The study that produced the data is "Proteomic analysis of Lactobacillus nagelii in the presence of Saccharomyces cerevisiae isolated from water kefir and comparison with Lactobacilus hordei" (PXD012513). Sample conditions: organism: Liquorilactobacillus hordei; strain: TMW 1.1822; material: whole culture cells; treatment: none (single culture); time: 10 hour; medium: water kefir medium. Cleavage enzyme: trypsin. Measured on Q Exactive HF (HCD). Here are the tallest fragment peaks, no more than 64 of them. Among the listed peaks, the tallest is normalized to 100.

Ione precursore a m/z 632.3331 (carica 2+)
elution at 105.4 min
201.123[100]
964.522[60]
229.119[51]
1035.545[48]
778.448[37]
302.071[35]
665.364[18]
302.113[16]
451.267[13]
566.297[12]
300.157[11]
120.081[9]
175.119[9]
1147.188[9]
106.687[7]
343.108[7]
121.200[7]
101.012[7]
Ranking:
1. DLAGELVDLYR	0.99
Mods: none; Elemental formula: C56H90N14O19; Calculated mass: 1262.6507 Da; Precursor mass error: +0.8 ppm; Share of listed intensity explained: 79%; Protein: PTS cellobiose transporter subunit IIA (BSQ49_01220, A0A3S6QMB2); Taxon: Liquorilactobacillus hordei; Precursor neutral mass: 1262.652 Da; Residues whose order the peaks leave open: D1-L2, G4-E5, L9-Y10
Fragment assignments: 175.119: y1 | 451.267: y3 | 566.297: y4 | 665.364: y5 | 778.448: y6 | 964.522: y8 | 1035.545: y9 | 229.119: b2 | 300.157: b3 | 201.123: a2